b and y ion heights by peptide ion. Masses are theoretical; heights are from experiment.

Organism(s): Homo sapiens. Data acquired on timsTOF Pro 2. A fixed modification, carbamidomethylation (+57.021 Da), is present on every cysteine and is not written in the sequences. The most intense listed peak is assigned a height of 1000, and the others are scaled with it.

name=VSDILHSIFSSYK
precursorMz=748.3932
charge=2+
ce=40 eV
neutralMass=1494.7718
#ProductMz	Int.	Annotation
302.135	250	b3+
310.176	168	y2+
397.208	210	y3+
415.219	636	b4+
484.240	944	y4+
528.303	338	b5+
631.309	465	y5+
665.362	263	b6+
744.393	540	y6+
752.394	473	b7+
831.425	963	y7+
865.478	194	b8+
968.484	1000	y8+
1012.546	303	b9+
1081.568	785	y9+
1099.578	242	b10+
1186.610	213	b11+
1194.652	109	y10+
1309.679	221	y11+
1396.711	130	y12+

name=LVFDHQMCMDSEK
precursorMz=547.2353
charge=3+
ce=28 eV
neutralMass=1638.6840
#ProductMz	Int.	Annotation
478.214	458	y4+
583.225	412	y9++
640.739	317	y10++
714.273	1000	y11++
763.807	481	y12++
769.286	290	y6+
871.413	385	b7+
900.326	267	y7+
1028.385	256	y8+

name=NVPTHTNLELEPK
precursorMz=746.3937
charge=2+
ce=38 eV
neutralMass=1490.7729
#ProductMz	Int.	Annotation
244.166	726	y2+
373.208	1000	y3+
486.292	486	y4+
615.335	363	y5+
728.419	630	y6+
842.462	438	y7+
943.509	363	y8+
1006.495	233	b9+
1080.568	363	y9+
1181.616	541	y10+
1248.622	733	b11+
1278.669	411	y11+

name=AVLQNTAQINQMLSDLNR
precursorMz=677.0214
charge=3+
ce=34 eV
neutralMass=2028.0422
#ProductMz	Int.	Annotation
284.197	267	b3+
289.162	349	y2+
402.246	479	y3+
412.255	401	b4+
517.273	267	y4+
604.305	1000	y5+
627.346	715	b6+
698.383	319	b7+
717.389	974	y6+
809.404	759	y14++
826.442	263	b8+
848.429	746	y7+
939.526	509	b9+
976.488	91	y8+
1090.531	323	y9+

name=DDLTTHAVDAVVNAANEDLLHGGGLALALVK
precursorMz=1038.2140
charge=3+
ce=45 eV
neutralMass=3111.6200
#ProductMz	Int.	Annotation
518.319	795	y11++
574.861	1000	y12++
614.424	95	y6+
631.403	243	y13++
711.847	552	b14++
754.337	457	b7+
938.518	557	y19++
968.432	181	b9+
988.052	471	y20++
1035.631	305	y11+
1037.586	105	y21++
1039.469	286	b10+
1108.035	733	b21++
1136.546	562	b22++
1148.715	276	y12+
1180.153	409	y24++
1334.724	524	y27++

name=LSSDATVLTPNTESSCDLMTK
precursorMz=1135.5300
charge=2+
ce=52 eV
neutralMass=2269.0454
#ProductMz	Int.	Annotation
379.201	553	y3+
474.219	1000	b5+
575.267	867	b6+
674.336	693	b7+
767.343	260	y6+
787.420	413	b8+
854.375	640	y7+
888.467	60	b9+
941.407	120	y8+
1171.497	313	y10+
1382.593	360	y12+

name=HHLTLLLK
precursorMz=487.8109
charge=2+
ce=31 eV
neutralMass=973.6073
#ProductMz	Int.	Annotation
260.197	454	y2+
275.125	686	b2+
373.281	809	y3+
388.209	851	b3+
486.365	639	y4+
489.257	855	b4+
587.413	175	y5+
602.341	722	b5+
700.497	474	y6+
715.425	1000	b6+
828.509	180	b7+
837.556	397	y7+